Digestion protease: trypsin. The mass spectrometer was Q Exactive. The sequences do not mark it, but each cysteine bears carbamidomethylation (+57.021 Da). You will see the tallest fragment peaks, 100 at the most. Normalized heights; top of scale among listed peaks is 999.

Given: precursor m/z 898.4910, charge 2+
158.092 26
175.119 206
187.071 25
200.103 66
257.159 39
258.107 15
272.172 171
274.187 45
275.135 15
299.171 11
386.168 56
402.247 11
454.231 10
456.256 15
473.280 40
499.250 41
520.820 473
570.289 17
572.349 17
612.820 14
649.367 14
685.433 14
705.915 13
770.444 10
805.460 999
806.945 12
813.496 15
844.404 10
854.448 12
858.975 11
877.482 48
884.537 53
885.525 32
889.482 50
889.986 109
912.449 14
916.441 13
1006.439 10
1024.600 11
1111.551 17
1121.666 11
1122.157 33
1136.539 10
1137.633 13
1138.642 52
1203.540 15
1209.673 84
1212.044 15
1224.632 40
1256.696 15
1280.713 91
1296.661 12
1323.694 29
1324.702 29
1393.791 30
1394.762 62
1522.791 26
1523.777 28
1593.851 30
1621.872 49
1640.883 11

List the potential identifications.
ADAQLAADRAQIVAQVR
ID confidence: almost certain, 99%

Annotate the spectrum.
158.092	y1-NH3
175.119	y1
187.071	b2
200.103	AQ internal
257.159	y2-NH3
258.107	b3
274.187	y2
299.171	VAQ internal
386.168	b4
402.247	y3
456.256	y4-NH3
473.280	y4
499.250	b5
520.820	y9++
570.289	b6
572.349	y5
612.820	b12++
649.367	y12++
685.433	y6
705.915	y13++
805.460	y15++
813.496	y7
854.448	y16-NH3++
884.537	y8
889.482	precursor-H2O++
889.986	precursor-NH3++
912.449	b9
1111.551	b11
1137.633	y10-H2O
1138.642	y10-NH3
1209.673	y11-NH3
1224.632	b12
1280.713	y12-NH3
1323.694	b13
1324.702	b13 isotope
1393.791	y13-NH3
1394.762	b14
1522.791	b15
1621.872	b16

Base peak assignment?
The m/z 805.460 peak is y15++, meaning the last 15 residues (AQLAADRAQIVAQVR), charge 2+.

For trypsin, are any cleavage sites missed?
No cut occurred after R9, so the count is 1.

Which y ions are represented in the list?
y1, y2, y3, y4, y5, y6, y7, y8, y9, y12, y13 and y15.

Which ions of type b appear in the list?
b2, b3, b4, b5, b6, b9, b11, b12, b13, b14, b15 and b16.